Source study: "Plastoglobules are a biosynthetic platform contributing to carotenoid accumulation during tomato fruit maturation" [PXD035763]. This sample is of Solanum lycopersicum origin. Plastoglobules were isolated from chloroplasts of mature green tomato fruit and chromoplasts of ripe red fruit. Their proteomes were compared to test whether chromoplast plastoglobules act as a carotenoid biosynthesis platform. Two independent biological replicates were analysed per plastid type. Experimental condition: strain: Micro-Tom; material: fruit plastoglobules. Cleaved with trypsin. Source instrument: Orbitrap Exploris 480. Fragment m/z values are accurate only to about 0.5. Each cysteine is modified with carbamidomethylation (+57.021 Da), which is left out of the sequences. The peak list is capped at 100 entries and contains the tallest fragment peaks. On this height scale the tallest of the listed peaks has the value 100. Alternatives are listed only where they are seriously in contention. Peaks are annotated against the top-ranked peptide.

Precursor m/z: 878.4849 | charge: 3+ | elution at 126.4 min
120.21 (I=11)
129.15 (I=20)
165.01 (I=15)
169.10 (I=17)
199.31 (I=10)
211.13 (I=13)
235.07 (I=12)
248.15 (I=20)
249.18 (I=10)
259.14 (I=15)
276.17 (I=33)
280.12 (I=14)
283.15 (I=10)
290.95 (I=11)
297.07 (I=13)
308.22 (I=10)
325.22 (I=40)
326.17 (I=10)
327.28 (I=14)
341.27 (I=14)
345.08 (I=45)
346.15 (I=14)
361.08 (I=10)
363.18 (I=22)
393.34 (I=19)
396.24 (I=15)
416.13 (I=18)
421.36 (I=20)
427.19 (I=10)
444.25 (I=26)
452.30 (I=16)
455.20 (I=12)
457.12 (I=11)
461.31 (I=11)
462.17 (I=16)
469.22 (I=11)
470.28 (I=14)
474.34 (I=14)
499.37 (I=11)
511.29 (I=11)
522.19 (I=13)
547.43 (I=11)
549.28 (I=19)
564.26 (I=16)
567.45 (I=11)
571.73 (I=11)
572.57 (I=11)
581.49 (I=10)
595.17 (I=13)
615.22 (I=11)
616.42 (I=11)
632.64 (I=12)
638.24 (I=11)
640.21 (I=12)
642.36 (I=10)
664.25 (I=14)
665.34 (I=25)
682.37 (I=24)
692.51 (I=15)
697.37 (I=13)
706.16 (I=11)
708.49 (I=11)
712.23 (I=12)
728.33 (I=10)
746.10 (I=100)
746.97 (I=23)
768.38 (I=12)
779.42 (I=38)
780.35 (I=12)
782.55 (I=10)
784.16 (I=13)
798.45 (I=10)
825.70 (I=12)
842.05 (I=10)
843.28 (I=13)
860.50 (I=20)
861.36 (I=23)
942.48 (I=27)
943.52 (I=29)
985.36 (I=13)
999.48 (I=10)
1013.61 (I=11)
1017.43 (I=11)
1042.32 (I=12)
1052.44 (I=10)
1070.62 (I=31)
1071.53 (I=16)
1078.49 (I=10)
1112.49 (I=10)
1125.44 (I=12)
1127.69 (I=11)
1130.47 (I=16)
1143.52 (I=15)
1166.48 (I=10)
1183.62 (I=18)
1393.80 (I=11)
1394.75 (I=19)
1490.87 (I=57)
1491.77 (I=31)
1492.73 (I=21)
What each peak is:
248.15: y2 +TK
474.34: y4 +LL
779.42: y7 +FGT
942.48: y8 +Y
1070.62: y9 +Q
1183.62: y10 +L
1393.80: y12 +PL
697.37: y12^2
1490.87: y13 +P
746.10: y13^2
860.50: y15^2 +QT
276.17: b2 +FQ
363.18: b3 +S
462.17: b4 +V
1143.52: b11
782.55: b15^2
129.15: y1-H2O
259.14: b2-NH3
345.08: b3-H2O
444.25: b4-H2O
768.38: b7-H2O
780.35: y7 13C
1071.53: y9 13C
1491.77: y13 13C
Proposed sequence: FQSVPVQAGQTPPLLQYFGTLLTK, very strong, 99%
Theoretical neutral mass: 2632.4265 Da | Explained intensity: 37% | Cleavages seen: 12 of 23